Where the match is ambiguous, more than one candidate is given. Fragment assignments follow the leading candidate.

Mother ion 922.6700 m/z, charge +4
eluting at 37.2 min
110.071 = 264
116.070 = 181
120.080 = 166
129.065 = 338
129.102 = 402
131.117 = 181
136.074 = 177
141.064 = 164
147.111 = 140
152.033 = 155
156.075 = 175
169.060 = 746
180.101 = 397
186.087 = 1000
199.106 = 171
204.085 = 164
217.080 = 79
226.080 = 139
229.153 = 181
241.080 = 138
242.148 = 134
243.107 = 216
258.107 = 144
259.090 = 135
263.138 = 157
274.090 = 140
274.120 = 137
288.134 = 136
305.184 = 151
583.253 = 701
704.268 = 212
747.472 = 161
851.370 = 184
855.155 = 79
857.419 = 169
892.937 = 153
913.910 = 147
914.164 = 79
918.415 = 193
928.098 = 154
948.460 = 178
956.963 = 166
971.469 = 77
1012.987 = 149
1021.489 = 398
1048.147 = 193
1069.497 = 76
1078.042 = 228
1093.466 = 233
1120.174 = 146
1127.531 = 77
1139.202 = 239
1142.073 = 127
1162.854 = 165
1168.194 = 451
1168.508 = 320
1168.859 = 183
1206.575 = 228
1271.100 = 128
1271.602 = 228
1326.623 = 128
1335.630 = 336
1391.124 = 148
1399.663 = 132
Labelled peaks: 147.111 (y1 +K); 851.370 (y8); 1093.466 (y10 +NQ); 1206.575 (y11 +L); 857.419 (y15++); 892.937 (y16++ +A); 956.963 (y17++ +Q); 1021.489 (y18++ +E); 1078.042 (y19++ +I); 1142.073 (y20++ +Q); 1271.100 (y22++ +EE); 1335.630 (y23++ +E); 1399.663 (y24++ +Q); 186.087 (b2 +GQ); 243.107 (b3 +G); 129.102 (y1-H2O); 948.460 (y17-NH3++); 1012.987 (y18-NH3++); 1069.497 (y19-NH3++); 1326.623 (y23-H2O++); 1391.124 (y24-NH3++); 169.060 (b2-NH3); 226.080 (b3-NH3); 217.080 (internal SE); 241.080 (internal EE-H2O); 242.148 (internal LQ); 258.107 (internal QE); 259.090 (internal EE); 110.071 (imm H); 1271.602 (y22++ isotope)
Peptide call: GQGSSEDDLQEEEQIEQAIKEHLNQGSSQETDK isolated at M+1
Confidence in the match: 90%
Other possibilities: none
PTMs: none; Calculated monoisotopic mass: 3685.6463 Da; Intensity explained: 51%; Species: Homo sapiens

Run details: The sample comes from Homo sapiens. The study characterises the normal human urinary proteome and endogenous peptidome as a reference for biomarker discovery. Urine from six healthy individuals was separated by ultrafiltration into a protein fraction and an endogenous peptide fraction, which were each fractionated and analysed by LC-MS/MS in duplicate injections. The sample: material: urine; clinical group: healthy; extract: endogenous peptide fraction (ultrafiltrate); fraction: fraction 7-9; method: LC-MS/MS, Q Exactive. The method of fragmentation was HCD.